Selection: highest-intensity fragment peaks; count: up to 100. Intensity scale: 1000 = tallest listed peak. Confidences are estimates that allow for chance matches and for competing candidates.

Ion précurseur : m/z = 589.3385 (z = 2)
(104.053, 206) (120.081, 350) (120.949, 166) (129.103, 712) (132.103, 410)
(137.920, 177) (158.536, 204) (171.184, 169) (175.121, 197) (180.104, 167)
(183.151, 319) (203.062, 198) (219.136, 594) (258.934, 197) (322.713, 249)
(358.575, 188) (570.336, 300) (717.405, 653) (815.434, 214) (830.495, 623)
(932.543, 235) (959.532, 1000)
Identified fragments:
y(1): 132.103
y(2): 219.136
b(5): 570.336
b(6): 717.405
b(7): 830.495
b(8): 959.532
immonium F: 120.081
Likeliest peptide: TRLQAFLESL 0.99
Chemical formula: C53H88N14O16
Monoisotopic mass: 1176.6503 Da
Precursor mass error: +10.3 ppm
Explained intensity: 52%
Cleavages seen: 5 of 9
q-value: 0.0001
Protein match: 2-hydroxyglutaryl-CoA dehydratase, D-component (DEACI_1855, A0A8S0WFN1)
Protein positions: 407-416
Order taken from the database: T1-A5

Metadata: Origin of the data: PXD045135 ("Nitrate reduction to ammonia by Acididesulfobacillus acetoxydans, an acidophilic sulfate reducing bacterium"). Origin (species): Acididesulfobacillus acetoxydans. Experimental condition: strain: DSM 29876; material: cells; medium: anoxic basal medium with glycerol and yeast extract; time: mid-exponential phase; treatment: sulfate as electron acceptor (20 mM sulfate). Digestion protease: trypsin. Note that the data were acquired on Orbitrap Exploris 480 with HCD fragmentation.